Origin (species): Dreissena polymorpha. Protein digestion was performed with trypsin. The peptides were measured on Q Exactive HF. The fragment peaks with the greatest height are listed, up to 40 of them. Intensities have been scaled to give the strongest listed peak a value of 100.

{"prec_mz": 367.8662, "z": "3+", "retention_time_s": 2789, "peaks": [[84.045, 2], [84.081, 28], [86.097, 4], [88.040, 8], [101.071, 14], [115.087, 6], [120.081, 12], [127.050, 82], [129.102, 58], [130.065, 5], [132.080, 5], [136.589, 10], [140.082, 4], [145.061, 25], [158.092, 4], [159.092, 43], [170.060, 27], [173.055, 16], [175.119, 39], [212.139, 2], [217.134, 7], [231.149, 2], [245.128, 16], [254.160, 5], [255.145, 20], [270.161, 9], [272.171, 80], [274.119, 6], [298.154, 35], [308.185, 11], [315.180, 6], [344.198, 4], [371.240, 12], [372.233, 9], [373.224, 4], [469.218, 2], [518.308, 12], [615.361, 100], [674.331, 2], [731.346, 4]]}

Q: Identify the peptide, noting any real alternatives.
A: {"GDWKPFVPR": "very high, 99%"}

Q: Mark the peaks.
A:
175.119  y1
272.171  y2
136.589  y2^2+
371.240  y3
518.308  y4
615.361  y5
308.185  y5^2+
372.233  y6^2+
173.055  b2
731.346  b6
158.092  y1-NH3
254.160  y2-H2O
255.145  y2-NH3
469.218  b4-H2O
145.061  a2
217.134  PF-CO internal
245.128  PF internal
315.180  WK internal
344.198  PFV internal
373.224  KPF internal
84.081  Imm-K-NH3
88.040  Imm-D
120.081  Imm-F
159.092  Imm-W

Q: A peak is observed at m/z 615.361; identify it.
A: The annotation at m/z 615.361 is y5, which stands for the last 5 residues (PFVPR), charge 1+.